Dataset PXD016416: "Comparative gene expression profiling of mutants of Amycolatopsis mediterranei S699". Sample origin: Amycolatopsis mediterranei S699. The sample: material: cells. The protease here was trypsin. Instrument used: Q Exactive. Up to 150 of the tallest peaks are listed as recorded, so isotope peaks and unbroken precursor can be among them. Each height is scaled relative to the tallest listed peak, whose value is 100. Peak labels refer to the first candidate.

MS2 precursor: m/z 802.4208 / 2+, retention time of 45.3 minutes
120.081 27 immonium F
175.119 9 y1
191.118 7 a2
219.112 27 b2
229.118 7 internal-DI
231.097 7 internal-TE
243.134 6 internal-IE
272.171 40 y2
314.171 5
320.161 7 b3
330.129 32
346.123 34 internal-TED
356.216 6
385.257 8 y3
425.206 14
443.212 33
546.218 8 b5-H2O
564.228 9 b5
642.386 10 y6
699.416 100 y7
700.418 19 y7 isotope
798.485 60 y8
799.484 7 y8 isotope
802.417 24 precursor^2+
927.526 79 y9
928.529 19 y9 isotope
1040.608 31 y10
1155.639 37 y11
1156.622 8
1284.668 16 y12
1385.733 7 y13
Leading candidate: FATEDIEVGGTVIPR (firm, 99%)
Formula: C71H114N18O24
Theoretical neutral mass: 1602.8253 Da
Mass error: +1.1 ppm
Intensity explained: 86%
Bonds covered: 11 of 14
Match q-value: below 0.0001
Neutral mass: 1602.827 Da
Stretches of unproven order: F1-A2, G10-V12